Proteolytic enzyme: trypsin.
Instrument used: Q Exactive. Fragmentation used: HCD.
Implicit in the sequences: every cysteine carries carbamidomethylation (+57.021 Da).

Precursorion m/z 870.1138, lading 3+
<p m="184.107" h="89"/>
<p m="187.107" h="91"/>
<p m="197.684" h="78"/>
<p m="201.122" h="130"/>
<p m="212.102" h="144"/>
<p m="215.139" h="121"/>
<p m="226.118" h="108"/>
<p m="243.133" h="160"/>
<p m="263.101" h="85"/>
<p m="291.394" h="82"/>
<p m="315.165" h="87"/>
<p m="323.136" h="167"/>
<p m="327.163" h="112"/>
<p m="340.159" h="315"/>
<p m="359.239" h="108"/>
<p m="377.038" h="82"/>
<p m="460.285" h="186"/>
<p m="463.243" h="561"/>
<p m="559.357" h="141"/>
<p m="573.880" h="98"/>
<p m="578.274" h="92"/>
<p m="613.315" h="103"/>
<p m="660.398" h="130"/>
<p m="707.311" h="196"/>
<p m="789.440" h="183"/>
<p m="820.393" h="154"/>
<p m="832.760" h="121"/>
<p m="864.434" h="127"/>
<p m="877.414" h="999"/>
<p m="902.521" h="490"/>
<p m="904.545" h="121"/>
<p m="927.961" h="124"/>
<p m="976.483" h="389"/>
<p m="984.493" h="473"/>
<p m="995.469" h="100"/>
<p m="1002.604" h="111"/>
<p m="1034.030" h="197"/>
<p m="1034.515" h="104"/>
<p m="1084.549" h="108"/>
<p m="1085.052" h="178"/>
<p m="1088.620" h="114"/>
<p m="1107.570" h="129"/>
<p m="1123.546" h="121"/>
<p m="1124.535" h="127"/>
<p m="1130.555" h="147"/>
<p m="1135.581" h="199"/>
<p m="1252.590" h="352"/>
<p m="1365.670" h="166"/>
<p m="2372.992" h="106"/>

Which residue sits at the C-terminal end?
K = lysine.

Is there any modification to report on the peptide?
No reportable modification.

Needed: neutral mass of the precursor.
2607.320 Da, obtained as 3 × (m/z − 1.00728).

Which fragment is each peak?
* 463.24 = y3 +CRK
* 578.27 = y4 +D
* 707.31 = y5 +E
* 820.39 = y6 +I
* 877.41 = y7 +G
* 976.48 = y8 +V
* 1123.55 = y9 +F
* 1252.59 = y10 +E
* 1365.67 = y11 +I
* 984.49 = y16^2+
* 1034.03 = y17^2+ +V
* 1084.55 = y18^2+ +T
* 212.10 = b2 +NP
* 340.16 = b3 +Q
* 323.14 = b3-NH3
* 184.11 = a2
* 864.43 = prec-NH3^3+
* 201.12 = int TV
* 215.14 = int IE-CO
* 226.12 = int PQ
* 243.13 = int IE
* 263.10 = int FD
* 315.17 = int TVN
* 327.16 = int PQT
* 1085.05 = y18^2+ isotope

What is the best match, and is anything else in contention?
NPQTTVNIFDLIEFVGIEDCRK (confidence 90%)